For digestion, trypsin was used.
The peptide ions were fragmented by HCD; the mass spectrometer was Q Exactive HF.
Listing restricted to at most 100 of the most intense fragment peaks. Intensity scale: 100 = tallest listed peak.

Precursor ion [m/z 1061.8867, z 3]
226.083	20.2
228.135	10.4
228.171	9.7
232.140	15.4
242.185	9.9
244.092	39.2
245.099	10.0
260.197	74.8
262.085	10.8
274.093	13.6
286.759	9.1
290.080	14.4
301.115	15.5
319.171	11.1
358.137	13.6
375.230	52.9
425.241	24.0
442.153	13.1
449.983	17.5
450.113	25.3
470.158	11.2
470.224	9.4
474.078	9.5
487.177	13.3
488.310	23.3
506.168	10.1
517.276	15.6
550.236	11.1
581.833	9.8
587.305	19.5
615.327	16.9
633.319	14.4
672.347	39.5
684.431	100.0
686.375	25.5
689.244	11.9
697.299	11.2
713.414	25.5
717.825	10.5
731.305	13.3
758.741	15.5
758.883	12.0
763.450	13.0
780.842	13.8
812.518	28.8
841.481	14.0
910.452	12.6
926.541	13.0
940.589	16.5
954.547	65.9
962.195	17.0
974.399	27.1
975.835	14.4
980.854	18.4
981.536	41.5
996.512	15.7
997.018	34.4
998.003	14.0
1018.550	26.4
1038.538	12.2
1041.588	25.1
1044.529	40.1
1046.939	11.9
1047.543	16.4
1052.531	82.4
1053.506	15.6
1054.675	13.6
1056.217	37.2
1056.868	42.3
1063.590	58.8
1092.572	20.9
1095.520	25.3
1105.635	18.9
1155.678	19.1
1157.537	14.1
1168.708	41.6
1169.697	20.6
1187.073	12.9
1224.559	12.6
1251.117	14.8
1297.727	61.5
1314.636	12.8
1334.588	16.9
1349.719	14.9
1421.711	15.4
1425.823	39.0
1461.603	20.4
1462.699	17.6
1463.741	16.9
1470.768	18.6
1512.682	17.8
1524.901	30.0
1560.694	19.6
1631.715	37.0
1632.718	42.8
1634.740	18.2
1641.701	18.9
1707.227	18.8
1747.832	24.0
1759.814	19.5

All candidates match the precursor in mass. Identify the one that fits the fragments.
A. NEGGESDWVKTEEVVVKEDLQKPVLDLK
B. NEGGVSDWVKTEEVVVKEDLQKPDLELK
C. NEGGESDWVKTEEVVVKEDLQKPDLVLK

Answer A: NEGGESDWVKTEEVVVKEDLQKPVLDLK. Counting the matched b and y ions gives 25 for A, 5 for B and 23 for C.

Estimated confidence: 0.99
Peaks accounted for:
y2: 260.197
y3: 375.230
y4: 488.310
y6: 684.431
y7: 812.518
y8: 940.589
y10: 1168.708
y11: 1297.727
y12: 1425.823
y12++: 713.414
y13: 1524.901
y16++: 926.541
y18++: 1041.588
y19++: 1105.635
y26++: 1470.768
y26+++: 980.854
b2: 244.092
b3: 301.115
b4: 358.137
b5: 487.177
b7: 689.244
b9: 974.399
b13: 1461.603
b13++: 731.305
b14: 1560.694
b14++: 780.842
y2-H2O: 242.185
b2-H2O: 226.083
b5-NH3: 470.158
parent-NH3+++: 1056.217
PVLD internal: 425.241